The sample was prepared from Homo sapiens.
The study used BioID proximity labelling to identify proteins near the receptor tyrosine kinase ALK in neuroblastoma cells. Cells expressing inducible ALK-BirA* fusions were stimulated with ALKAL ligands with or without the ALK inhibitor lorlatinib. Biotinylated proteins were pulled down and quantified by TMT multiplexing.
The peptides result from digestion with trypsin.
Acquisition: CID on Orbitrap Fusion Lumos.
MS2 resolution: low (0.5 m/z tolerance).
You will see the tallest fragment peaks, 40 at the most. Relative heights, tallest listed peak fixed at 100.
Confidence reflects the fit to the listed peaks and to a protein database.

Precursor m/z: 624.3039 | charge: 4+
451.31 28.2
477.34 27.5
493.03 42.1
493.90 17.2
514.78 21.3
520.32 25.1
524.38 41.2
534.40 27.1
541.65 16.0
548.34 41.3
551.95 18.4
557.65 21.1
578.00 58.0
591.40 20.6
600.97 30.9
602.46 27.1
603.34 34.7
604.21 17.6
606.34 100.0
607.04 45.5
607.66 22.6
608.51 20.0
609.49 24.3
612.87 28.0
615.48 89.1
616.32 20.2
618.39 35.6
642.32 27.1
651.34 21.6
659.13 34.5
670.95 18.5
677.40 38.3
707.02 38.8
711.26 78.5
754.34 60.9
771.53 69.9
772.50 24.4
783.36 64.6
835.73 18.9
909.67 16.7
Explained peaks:
520.32,y4
534.40,y6 2+
578.00,y7 2+
642.32,y8 2+
707.02,y9 2+
771.53,y10 2+
514.78,y10 3+
909.67,y12 2+
548.34,b5
677.40,b6
541.65,b9 2+
606.34,b10 2+
670.95,b11 2+
659.13,b14 3+
711.26,b15 3+
754.34,b16 3+
783.36,b17 3+
Sequence: HTPLVEFEEEESDK(tmtpro)RESE
Match confidence: 99%
Runners-up: n/a
Calculated monoisotopic mass: 2493.1832 Da
Matched intensity: 52%
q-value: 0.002